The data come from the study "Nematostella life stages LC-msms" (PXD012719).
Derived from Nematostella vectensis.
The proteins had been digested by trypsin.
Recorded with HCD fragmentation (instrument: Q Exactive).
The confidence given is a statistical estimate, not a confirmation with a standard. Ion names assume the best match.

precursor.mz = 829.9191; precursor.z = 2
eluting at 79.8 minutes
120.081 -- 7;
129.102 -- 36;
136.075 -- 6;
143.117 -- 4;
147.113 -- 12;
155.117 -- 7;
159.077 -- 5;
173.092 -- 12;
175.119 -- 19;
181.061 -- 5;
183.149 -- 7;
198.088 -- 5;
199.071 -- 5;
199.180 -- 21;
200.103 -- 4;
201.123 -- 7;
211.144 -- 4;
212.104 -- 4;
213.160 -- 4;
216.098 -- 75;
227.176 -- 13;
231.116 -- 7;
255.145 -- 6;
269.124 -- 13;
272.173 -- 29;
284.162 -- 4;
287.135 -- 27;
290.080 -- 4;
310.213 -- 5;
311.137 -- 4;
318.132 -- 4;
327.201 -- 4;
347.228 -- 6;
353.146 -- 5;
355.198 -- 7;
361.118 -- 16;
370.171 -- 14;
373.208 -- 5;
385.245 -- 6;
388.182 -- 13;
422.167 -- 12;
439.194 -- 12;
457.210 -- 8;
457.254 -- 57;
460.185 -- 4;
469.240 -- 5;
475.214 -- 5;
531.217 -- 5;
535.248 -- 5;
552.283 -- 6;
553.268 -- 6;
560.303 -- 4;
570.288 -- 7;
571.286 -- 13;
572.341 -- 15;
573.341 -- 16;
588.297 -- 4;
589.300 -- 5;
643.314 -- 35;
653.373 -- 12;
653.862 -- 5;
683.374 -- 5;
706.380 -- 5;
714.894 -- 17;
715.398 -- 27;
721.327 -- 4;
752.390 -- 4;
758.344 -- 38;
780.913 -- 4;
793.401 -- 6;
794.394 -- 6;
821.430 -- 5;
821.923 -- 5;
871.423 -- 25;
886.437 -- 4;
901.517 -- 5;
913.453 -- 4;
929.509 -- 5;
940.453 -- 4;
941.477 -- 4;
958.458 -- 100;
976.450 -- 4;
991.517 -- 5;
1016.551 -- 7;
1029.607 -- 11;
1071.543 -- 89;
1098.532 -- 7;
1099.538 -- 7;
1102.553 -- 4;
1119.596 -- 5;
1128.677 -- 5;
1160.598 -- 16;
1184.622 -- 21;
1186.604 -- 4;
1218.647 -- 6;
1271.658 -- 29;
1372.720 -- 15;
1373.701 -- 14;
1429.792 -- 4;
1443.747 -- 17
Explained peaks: [(173.092, "int. AT"), (175.119, "y1"), (198.088, "b2-18"), (199.071, "b2-17"), (199.180, "int. II-28"), (200.103, "int. QA"), (201.123, "int. SI"), (216.098, "b2"), (227.176, "int. II"), (255.145, "y2-17"), (269.124, "b3-18"), (272.173, "y2"), (287.135, "b3"), (370.171, "b4-18"), (373.208, "int. ATSI"), (388.182, "b4"), (457.254, "y4"), (475.214, "b5"), (560.303, "a6"), (570.288, "b6-18"), (588.297, "b6"), (643.314, "y6"), (683.374, "b7-18"), (758.344, "y7"), (871.423, "y8"), (940.453, "y9-18"), (958.458, "y9"), (1071.543, "y10"), (1184.622, "y11"), (1271.658, "y12"), (1372.720, "y13"), (1443.747, "y14")]
Matches:
  SQATSIISLDADGQPR (very strong, 99%)
Modified residues: none
Theoretical neutral mass: 1657.8271 Da
Precursor mass error: -2.1 ppm
Bond coverage: 12 of 15
Source protein: Uncharacterized protein (NEMVEDRAFT_v1g218450, A7SW82)
Order not shown by the fragments: S1-Q2, A11-D12, G13-Q14